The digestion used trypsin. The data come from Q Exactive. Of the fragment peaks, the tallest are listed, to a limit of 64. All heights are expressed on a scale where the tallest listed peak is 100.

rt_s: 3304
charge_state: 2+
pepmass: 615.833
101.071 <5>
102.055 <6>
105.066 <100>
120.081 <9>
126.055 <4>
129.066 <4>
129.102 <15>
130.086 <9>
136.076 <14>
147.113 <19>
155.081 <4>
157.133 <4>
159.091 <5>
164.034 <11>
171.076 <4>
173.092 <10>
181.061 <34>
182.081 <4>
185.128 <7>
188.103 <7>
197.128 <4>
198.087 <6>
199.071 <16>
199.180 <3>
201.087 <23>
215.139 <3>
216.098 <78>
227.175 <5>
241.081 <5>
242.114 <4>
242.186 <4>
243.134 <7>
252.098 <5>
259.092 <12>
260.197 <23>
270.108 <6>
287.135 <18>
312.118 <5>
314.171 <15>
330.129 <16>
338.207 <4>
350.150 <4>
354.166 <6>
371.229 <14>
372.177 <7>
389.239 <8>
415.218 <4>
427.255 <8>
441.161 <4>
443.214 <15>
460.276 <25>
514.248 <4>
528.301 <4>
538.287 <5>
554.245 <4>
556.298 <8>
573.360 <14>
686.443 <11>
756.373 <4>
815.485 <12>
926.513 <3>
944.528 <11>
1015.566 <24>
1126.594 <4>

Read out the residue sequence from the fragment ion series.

Precursor neutral mass is 1229.651 Da (m/z 615.833, charge state 2+).

Reading from the C-terminal end, the y series starts at water plus a proton (19.018):
y1 147.113: +128.095 = K
y2 260.197: +113.084 = L/I
y3 389.239: +129.042 = E
y4 460.276: +71.037 = A
y5 573.360: +113.084 = L/I
y6 686.443: +113.083 = L/I
y7 815.485: +129.042 = E
y8 944.528: +129.043 = E
y9 1015.566: +71.038 = A
Intact peptide (MH+) less the final y ion: 215.09 = a gap (could be N + T, or Q + S, in either order)

Here is the b series, read from the N-terminus and starting from a proton (1.007):
b2 216.098: +215.091 = a gap (could be N + T, or Q + S, in either order)
b3 287.135: +71.037 = A

So far the sequence reads [215.091]AEELLAELK, with masses in place of the unread parts. Mass does not tell L from I, so L stands for either.

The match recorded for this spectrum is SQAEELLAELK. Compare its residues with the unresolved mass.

- SQ: calculated 215.091, observed 215.091
Calculated mass 1229.650 Da; observed 1229.651 Da.

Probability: 99%
Ion assignments:
mz,ion
101.07,Q immonium
102.06,E immonium
129.10,y1-H2O
130.09,y1-NH3
147.11,y1
157.13,int. LA-CO
173.09,int. AE-CO
185.13,int. LA
188.10,a2
198.09,b2-H2O
199.07,b2-NH3
199.18,int. LL-CO
201.09,int. AE
215.14,int. EL-CO
216.10,b2
227.18,int. LL
241.08,int. EE-H2O
242.19,y2-H2O
243.13,int. EL
259.09,int. EE
260.20,y2
270.11,b3-NH3
287.14,b3
312.12,int. AEE-H2O
314.17,int. LAE
330.13,int. AEE
354.17,int. EEL-H2O
371.23,y3-H2O
372.18,int. EEL
389.24,y3
427.26,int. ELLA
443.21,int. AEEL
460.28,y4
573.36,y5
686.44,y6
815.49,y7
926.51,y8-H2O
944.53,y8
1015.57,y9
1126.59,y10-NH3